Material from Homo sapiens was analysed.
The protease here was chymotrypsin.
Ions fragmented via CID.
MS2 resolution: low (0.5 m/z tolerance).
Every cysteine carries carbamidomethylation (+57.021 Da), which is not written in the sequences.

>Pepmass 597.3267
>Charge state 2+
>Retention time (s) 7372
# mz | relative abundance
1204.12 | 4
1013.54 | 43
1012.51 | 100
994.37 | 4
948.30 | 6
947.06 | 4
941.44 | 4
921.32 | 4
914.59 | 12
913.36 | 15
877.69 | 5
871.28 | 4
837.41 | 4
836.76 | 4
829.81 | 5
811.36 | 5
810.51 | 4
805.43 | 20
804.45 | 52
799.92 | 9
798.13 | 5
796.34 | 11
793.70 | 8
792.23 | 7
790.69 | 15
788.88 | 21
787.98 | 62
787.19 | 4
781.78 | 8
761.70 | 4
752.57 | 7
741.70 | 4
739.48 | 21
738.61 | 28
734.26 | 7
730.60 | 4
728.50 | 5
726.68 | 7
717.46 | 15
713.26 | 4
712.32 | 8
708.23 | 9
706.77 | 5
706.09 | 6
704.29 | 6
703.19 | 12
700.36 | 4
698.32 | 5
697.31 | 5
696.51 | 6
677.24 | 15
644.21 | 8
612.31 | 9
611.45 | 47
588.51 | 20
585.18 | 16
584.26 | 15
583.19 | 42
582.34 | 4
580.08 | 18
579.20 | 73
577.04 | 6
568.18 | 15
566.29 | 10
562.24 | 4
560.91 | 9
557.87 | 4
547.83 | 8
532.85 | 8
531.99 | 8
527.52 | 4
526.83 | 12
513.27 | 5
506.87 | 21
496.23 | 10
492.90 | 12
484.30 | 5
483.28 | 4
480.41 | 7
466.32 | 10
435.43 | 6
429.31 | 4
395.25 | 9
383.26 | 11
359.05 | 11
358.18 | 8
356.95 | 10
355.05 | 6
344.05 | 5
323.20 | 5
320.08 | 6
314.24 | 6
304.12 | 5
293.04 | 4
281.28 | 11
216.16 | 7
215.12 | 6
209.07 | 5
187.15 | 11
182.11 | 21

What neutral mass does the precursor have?
1192.639 Da; that is (m/z − 1.00728) times 2.

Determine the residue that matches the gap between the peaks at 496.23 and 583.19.
A residue mass of 87.03, that of serine (S), matches the observed gap of 86.96.

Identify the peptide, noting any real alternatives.
1. LGVLDLSTNVY (confidence 0.99)

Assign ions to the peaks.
{"y1": 182.11, "y2": 281.28, "y3": 395.25, "y4": 496.23, "y5": 583.19, "y7": 811.36, "b4": 383.26, "b6": 611.45, "b9": 913.36, "b10": 1012.51, "y5-NH3": 566.29, "p-H2O 2+": 588.51, "y5 13C": 584.26, "b6 13C": 612.31, "b10 13C": 1013.54}